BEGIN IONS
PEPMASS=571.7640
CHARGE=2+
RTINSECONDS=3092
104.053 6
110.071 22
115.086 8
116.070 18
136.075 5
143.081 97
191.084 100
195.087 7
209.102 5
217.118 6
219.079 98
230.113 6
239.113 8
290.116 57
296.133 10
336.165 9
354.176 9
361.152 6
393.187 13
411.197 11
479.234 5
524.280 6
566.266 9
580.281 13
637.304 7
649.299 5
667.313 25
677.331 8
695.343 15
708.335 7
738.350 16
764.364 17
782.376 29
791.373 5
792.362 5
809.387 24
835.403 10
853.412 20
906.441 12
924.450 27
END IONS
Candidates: {"SMAASGNLGHTP": "99%"}
Modified residues: none; Calculated mass: 1141.5186 Da; Precursor error: -4.5 ppm; Share of listed intensity explained: 83%; Cleavages seen: 9 of 11; Measured neutral mass: 1141.513 Da; Stretches of unproven order: S1-M2, G6-N7
Explained peaks: 116.070 y1, 217.118 y2, 354.176 y3, 411.197 y4, 524.280 y5, 695.343 y7, 782.376 y8, 853.412 y9, 924.450 y10, 219.079 b2, 290.116 b3, 361.152 b4, 336.165 y3-H2O, 393.187 y4-H2O, 677.331 y7-H2O, 764.364 y8-H2O, 835.403 y9-H2O, 906.441 y10-H2O, 191.084 a2, 115.086 int. AA-CO, 143.081 int. AA, 195.087 int. GH, 230.113 int. AAS, 239.113 int. HT, 296.133 int. GHT, 104.053 Imm-M, 110.071 Imm-H

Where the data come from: organism=Homo sapiens. For these spectra the fragmentation method was HCD.